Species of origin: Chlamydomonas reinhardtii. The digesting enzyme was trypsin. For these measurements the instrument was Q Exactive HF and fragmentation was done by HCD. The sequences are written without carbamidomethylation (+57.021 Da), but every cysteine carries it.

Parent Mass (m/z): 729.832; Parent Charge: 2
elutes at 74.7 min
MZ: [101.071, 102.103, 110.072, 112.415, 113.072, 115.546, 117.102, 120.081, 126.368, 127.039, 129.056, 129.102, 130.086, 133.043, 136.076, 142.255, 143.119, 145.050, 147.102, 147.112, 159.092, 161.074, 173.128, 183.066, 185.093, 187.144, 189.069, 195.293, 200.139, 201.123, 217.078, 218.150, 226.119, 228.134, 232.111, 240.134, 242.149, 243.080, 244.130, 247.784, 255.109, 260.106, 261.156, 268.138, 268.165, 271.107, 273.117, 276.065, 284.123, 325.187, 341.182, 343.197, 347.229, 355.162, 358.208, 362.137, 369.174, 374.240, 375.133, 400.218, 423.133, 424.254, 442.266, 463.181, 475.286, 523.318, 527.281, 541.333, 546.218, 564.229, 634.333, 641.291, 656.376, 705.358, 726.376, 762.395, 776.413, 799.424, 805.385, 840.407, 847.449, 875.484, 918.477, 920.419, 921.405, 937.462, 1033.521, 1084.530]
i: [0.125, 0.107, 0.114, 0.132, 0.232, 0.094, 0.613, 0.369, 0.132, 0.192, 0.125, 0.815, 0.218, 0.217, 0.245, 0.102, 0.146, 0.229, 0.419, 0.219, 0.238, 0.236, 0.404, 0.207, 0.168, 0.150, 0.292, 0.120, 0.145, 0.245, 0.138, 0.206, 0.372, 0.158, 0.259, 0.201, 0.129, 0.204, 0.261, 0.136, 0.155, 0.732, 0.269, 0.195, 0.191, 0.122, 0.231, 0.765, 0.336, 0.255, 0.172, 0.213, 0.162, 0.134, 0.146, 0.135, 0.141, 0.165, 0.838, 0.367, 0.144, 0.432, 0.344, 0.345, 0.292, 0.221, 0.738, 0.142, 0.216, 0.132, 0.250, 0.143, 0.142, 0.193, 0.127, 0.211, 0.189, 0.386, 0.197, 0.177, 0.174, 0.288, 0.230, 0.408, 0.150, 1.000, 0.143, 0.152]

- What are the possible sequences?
  VCDFPSYDTINK [99%]

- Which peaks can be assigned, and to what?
  * 937.46 = y(8)
* 375.13 = b(3)
* 129.10 = y(1)-H2O
* 260.11 = b(2)
* 120.08 = imm. F
* 463.18 = int. PSYD
* 475.29 = y(4)
* 261.16 = y(2)
* 244.13 = y(2)-NH3
* 232.11 = a(2)
* 136.08 = imm. Y
* 147.11 = y(1)
* 130.09 = y(1)-NH3
* 133.04 = imm. C(cam)
* 840.41 = y(7)
* 374.24 = y(3)
* 1084.53 = y(9)
* 423.13 = int. CDF
* 564.23 = int. PSYDT

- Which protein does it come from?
  TIR domain-containing protein (CHLRE_06g278186v5, A0A2K3DP27), residues 556 to 567.

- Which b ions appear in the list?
  b2 and b3.

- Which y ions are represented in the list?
  y1, y2, y3, y4, y7, y8 and y9.

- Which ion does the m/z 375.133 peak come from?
  m/z 375.133: b(3), the first 3 residues (VCD), charge 1+.